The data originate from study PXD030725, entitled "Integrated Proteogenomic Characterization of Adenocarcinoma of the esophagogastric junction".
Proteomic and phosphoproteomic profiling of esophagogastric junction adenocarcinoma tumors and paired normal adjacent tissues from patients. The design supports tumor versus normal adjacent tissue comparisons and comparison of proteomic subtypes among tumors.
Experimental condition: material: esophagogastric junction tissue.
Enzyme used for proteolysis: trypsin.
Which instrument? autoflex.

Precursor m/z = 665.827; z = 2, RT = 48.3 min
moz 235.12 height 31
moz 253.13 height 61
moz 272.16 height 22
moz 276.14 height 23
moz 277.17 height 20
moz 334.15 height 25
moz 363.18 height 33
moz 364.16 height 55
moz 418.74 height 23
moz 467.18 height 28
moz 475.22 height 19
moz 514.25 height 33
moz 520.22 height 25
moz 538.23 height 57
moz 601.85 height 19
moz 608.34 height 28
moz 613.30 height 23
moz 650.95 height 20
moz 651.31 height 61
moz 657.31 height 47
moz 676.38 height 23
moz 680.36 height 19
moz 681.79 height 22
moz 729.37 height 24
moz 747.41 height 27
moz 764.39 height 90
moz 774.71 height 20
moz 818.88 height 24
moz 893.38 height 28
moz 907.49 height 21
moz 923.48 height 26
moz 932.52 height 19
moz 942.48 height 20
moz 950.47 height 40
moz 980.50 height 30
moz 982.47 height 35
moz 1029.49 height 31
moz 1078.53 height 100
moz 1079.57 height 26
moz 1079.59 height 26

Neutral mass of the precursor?
A neutral mass of 1329.639 Da follows from (m/z − 1.00728) × 2.

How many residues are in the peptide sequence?
Residue count: 11.

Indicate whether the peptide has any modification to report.
The answer is no.

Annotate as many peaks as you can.
253.13 y2; 680.36 y5; 467.18 b4; 538.23 b5; 651.31 b6; 764.39 b7; 950.47 b8; 1078.53 b9; 363.18 y3-H2O; 364.16 y3-NH3; 334.15 b3-H2O; 520.22 b5-H2O; 657.31 p-NH3²⁺

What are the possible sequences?
HDVDALLWQPH
Chance of being right: 0.99